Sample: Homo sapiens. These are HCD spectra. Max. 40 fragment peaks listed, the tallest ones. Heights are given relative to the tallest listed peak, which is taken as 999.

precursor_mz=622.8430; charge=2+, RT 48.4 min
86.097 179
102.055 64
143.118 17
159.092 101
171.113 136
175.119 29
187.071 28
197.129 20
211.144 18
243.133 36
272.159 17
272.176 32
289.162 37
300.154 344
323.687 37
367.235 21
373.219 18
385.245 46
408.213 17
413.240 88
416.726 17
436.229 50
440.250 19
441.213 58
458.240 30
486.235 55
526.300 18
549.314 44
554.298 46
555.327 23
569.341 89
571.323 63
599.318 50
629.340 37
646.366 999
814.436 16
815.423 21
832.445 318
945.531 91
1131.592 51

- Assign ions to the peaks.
  175.12 y1 +R, 289.16 y3 +GG, 436.23 y4 +F, 549.31 y5 +L, 646.37 y6 +P, 323.69 y6++, 832.45 y7 +W, 416.73 y7++, 945.53 y8 +L, 1131.59 y10 +GE, 171.11 b2 +LG, 300.15 b3 +E, 413.24 b4 +L, 599.32 b5 +W, 629.34 y6-NH3, 815.42 y7-NH3, 408.21 y7-NH3++, 143.12 a2, 272.16 a3, 385.25 a4, 571.32 a5, 187.07 internal GE, 211.14 internal PL, 243.13 internal EL, 486.24 internal GELW, 86.10 immonium L/I, 102.06 immonium E, 159.09 immonium W

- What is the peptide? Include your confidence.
  LGELWPLFGGR [99%]

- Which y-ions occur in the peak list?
  y1, y3, y4, y5, y6, y7, y8 and y10.